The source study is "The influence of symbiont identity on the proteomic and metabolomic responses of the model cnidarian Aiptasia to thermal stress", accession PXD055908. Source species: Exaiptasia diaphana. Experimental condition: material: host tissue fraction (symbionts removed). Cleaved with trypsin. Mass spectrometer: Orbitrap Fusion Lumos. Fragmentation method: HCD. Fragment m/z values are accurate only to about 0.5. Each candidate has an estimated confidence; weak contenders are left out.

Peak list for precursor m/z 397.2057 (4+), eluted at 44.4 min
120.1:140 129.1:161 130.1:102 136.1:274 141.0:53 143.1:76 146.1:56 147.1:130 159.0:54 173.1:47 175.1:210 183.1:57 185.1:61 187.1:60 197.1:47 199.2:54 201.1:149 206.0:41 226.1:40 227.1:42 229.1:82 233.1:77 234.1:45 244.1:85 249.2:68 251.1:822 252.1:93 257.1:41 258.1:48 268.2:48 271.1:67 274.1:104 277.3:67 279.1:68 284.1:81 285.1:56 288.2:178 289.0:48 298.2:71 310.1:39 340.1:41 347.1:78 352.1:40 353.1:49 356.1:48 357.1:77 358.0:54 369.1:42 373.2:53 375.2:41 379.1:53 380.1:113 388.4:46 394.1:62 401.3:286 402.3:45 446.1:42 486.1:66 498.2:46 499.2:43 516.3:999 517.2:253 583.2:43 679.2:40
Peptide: VADDLDFVKHD[Carbamidomethyl]VR
Confidence: 0.45
Other possibilities: VADDLDFVKH[Carbamidomethyl]DVR - 0.40
The site of the modification is ambiguous.
From protein: EF-hand domain-containing protein (A0A913XQG4)
Protein positions: 75-87
Species: Exaiptasia diaphana
Marked peaks (first sequence):
120.1  Imm-F
143.1  a2
175.1  y1
201.1  b4 2+
274.1  y2
401.3  b4
402.3  b4 isotope
446.1  y3
583.2  y4